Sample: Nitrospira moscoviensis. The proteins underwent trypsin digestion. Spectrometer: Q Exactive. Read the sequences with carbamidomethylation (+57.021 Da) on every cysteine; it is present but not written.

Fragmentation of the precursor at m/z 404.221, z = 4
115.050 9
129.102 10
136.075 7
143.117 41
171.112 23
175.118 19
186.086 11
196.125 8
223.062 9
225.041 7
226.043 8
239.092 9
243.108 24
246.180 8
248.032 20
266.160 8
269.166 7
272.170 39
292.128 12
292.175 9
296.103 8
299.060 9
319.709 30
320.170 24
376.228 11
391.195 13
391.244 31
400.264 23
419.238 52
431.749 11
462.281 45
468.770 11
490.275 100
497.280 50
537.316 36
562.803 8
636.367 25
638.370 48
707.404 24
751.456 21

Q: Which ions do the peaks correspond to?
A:
ion	m/z
y1	175.118
y2	272.170
y3	400.264
y4²⁺	269.166
y5	638.370
y6	751.456
y6²⁺	376.228
y8²⁺	468.770
y9²⁺	497.280
y10²⁺	562.803
b2	320.170
b3	419.238
b4	490.275
y7-NH3²⁺	431.749
a2	292.175
a3	391.244
a4	462.281
internal GG	115.050
internal VA-CO	143.117
internal VA	171.112
internal GQ	186.086
internal GGQ	243.108
internal HK	266.160
Imm-Y	136.075

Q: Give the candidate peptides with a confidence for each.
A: RYVAMGGQITHKPR, 0.99

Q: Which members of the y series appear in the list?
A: y1, y2, y3, y4, y5, y6, y8, y9 and y10.

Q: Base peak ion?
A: m/z 490.275, ion b4, the first 4 residues (RYVA), charge 1+.

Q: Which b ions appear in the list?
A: b2, b3 and b4.

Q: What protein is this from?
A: Putative Nitrite oxidoreductase, cytochrome c containing membrane subunit (NITMOv2_3640, A0A0K2GHE3), residues 333 to 346.